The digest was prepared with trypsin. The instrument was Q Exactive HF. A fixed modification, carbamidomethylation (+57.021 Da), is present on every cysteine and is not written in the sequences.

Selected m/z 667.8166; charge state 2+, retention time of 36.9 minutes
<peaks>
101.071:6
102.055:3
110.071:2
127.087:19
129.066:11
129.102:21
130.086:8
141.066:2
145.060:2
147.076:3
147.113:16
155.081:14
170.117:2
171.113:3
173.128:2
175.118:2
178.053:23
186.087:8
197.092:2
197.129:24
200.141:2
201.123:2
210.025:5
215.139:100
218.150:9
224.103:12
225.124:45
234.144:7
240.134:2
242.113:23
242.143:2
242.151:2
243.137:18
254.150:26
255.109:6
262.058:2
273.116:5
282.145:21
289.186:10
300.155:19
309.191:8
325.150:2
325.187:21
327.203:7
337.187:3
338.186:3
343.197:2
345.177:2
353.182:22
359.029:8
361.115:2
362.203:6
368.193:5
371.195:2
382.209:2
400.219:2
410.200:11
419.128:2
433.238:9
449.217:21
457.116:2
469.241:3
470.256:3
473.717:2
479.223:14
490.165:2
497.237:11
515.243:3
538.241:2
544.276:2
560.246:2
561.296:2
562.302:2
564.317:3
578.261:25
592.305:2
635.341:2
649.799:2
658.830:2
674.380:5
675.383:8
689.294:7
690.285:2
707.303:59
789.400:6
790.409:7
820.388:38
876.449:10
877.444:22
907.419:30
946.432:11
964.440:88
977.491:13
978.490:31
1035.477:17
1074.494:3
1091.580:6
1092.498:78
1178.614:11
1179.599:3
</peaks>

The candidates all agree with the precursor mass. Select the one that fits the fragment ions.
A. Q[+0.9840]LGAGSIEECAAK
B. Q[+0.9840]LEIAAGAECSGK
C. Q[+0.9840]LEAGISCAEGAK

A

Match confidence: confident
Fragment assignments: GA-CO internal 101.07 | a1 102.06 | GA internal 129.07 | y1-H2O 129.10 | y1-NH3 130.09 | GS internal 145.06 | y1 147.11 | LG internal 171.11 | GAG internal 186.09 | y2-H2O 200.14 | y2-NH3 201.12 | a2 215.14 | y2 218.15 | b2-H2O 225.12 | LGA internal 242.15 | b2 243.14 | b3-H2O 282.15 | y3 289.19 | b3 300.16 | a4 343.20 | b4-H2O 353.18 | ECA internal 361.12 | b4 371.20 | b5-H2O 410.20 | y4 449.22 | y9-H2O++ 473.72 | b6-H2O 497.24 | b6 515.24 | y11-NH3++ 538.24 | y5-H2O 560.25 | y5 578.26 | y6-H2O 689.29 | y6 707.30 | y7 820.39 | y8 907.42 | y9-H2O 946.43 | y9 964.44 | y10 1035.48 | y11-H2O 1074.49 | y11 1092.50